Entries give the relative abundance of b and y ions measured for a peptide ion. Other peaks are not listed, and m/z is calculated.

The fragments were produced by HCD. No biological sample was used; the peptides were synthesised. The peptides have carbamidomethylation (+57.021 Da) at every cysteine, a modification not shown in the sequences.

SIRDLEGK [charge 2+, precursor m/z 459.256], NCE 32
147.113 39 y1
201.123 11 b2
204.134 100 y2
236.629 2 b4^2
293.171 1 b5^2
333.177 5 y3
357.224 10 b3
357.693 1 b6^2
359.198 1 y6^2
386.203 1 b7^2
415.740 3 y7^2
446.261 10 y4
472.251 45 b4
561.288 5 y5
585.336 26 b5
714.378 98 b6
717.389 10 y6
771.400 38 b7

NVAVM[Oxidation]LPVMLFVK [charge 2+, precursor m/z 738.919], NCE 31
147.113 8 y1
214.119 100 b2
246.181 7 y2
285.156 89 b3
384.224 25 b4
393.250 15 y3
417.251 3 y7^2
506.334 11 y4
531.260 5 b5
547.311 3 y9^2
596.845 2 y10^2
637.374 12 y5
644.344 3 b6
736.443 3 y6
833.495 73 y7
946.579 27 y8
971.505 1 b9
1084.589 1 b10
1093.615 46 y9
1192.683 25 y10
1263.720 32 y11

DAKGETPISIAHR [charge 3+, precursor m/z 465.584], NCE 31
175.119 15 y1
187.071 5 b2
192.111 3 y3^2
248.653 3 y4^2
292.169 7 y5^2
301.643 2 b6^2
312.178 7 y2
350.169 9 b7^2
372.188 1 b4
383.215 33 y3
397.238 7 y7^2
447.761 2 y8^2
450.227 3 b9^2
496.299 16 y4
501.230 3 b5
583.331 100 y5
602.278 55 b6
604.841 2 y11^2
696.415 10 y6
699.331 3 b7
793.468 6 y7
812.415 4 b8
899.447 3 b9

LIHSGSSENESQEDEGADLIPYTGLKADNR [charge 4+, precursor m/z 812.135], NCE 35
175.119 6 y1
227.175 4 b2
238.117 1 y4^2
289.162 41 y2
364.234 15 b3
404.189 3 y3
406.201 1 b8^2
437.741 5 y8^2
451.266 7 b4
463.222 4 b9^2
475.226 8 y4
508.288 4 b5
519.272 3 y9^2
527.744 8 b10^2
567.799 58 y10^2
571.260 4 b11^2
595.320 4 b6
603.321 7 y5
624.341 10 y11^2
680.883 3 y12^2
738.396 4 y13^2
773.426 10 y7
773.915 2 y14^2
802.426 4 y15^2
811.394 14 b8
874.474 11 y8
924.438 3 b26^3
924.460 3 y17^2
925.437 18 b9
1037.537 7 y9
1054.480 12 b10
1134.590 100 y10
1141.512 6 b11
1247.674 8 y11
1269.571 4 b12
1398.613 2 b13

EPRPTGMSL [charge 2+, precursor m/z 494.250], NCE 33
132.102 100 y1
219.134 99 y2
383.204 6 b3
638.326 29 b6
761.397 4 y7
769.366 53 b7
856.398 20 b8
858.450 8 y8

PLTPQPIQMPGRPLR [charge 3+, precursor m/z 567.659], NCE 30
175.119 3 y1
211.144 24 b2
312.192 16 b3
385.256 1 y3
477.769 3 y8^2
534.311 1 y9^2
582.837 43 y10^2
646.866 6 y11^2
695.393 100 y12^2
745.917 41 y13^2
802.459 11 y14^2
1164.667 1 y10

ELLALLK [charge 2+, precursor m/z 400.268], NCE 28
147.113 29 y1
222.663 1 y4^2
243.134 11 b2
260.197 66 y2
279.205 26 y5^2
335.747 1 y6^2
356.218 1 b3
373.281 59 y3
427.255 1 b4
444.318 100 y4
540.339 1 b5
557.402 68 y5
670.486 3 y6

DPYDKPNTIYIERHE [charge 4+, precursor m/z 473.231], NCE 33
148.060 100 y1
213.087 14 b2
285.119 8 y2
285.635 3 y4^2
342.177 10 y5^2
376.150 4 b3
423.709 27 y6^2
424.551 7 y10^3
441.220 16 y3
467.249 25 y11^3
480.251 6 y7^2
505.591 14 y12^3
559.946 20 y13^3
570.263 43 y4
636.323 49 y10^2
683.347 47 y5
700.370 12 y11^2
757.884 7 y12^2
846.410 70 y6
959.495 7 y7
1060.542 4 y8

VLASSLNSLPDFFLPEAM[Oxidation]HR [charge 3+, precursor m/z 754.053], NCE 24
175.119 3 y1
213.160 69 b2
230.110 1 y3^2
265.629 1 y4^2
284.197 22 b3
312.178 3 y2
371.229 7 b4
378.677 36 y6^2
435.219 8 y7^2
458.261 4 b5
459.213 2 y3
508.753 3 y8^2
530.250 5 y4
571.345 6 b6
582.287 4 y9^2
639.800 1 y10^2
659.293 2 y5
685.388 4 b7
688.327 52 y11^2
744.869 16 y12^2
756.346 100 y6
772.420 3 b8
788.385 17 y13^2
845.406 38 y14^2
869.430 13 y7
885.504 8 b9
901.948 20 y15^2
945.464 19 y16^2
988.980 29 y17^2
1016.498 13 y8
1024.499 61 y18^2
1081.041 3 y19^2
1097.584 4 b11
1163.567 4 y9
1244.652 7 b12
1278.594 1 y10
1375.646 25 y11
1391.721 3 b13
1488.730 1 y12
1504.805 1 b14
1575.762 1 y13

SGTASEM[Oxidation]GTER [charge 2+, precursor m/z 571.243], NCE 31
145.061 8 b2
175.119 30 y1
246.108 38 b3
304.162 7 y2
413.174 9 y7^2
462.231 26 y4
609.266 35 y5
738.309 35 y6
825.341 100 y7
896.378 45 y8
997.425 5 y9